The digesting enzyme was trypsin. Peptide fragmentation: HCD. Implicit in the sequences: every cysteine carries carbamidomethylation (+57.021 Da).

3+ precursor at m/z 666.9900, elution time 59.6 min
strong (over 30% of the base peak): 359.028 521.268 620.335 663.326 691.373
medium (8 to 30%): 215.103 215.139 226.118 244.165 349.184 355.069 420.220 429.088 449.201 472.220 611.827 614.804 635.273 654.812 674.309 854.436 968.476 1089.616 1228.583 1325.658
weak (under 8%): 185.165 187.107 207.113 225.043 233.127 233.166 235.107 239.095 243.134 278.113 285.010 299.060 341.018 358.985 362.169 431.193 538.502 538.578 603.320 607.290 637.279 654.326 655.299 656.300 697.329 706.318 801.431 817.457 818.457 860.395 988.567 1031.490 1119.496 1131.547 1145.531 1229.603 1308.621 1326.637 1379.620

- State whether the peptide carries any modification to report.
  No.

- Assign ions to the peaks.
  349.184 = y3, 420.220 = y4, 521.268 = y5, 620.335 = y6, 691.373 = y7, 854.436 = y8, 968.476 = y9, 1131.547 = y10, 1228.583 = y11, 614.804 = y11 2+, 1325.658 = y12, 663.326 = y12 2+, 215.103 = b2, 362.169 = b3, 449.201 = b4, 674.309 = b6, 1031.490 = b9, 1145.531 = b10, 1379.620 = b12, 603.320 = y6-NH3, 1308.621 = y12-NH3, 654.326 = y12-H2O 2+, 654.812 = y12-NH3 2+, 431.193 = b4-H2O, 656.300 = b6-H2O, 187.107 = a2, 207.113 = internal FS-CO, 226.118 = internal PQ, 235.107 = internal FS, 278.113 = internal YN, 472.220 = internal PPYN, 697.329 = internal PQPPYN, 706.318 = internal PPYNYA

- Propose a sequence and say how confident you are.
  VDFSPQPPYNYAVTASSR [99%]

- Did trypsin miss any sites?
  No missed cleavages.

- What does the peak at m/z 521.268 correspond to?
  The ion y5 accounts for m/z 521.268: the last 5 residues (TASSR), charge 1+.

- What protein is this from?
  U3 small nucleolar RNA-associated protein 15 homolog (UTP15, Q8TED0), residues 44 to 61.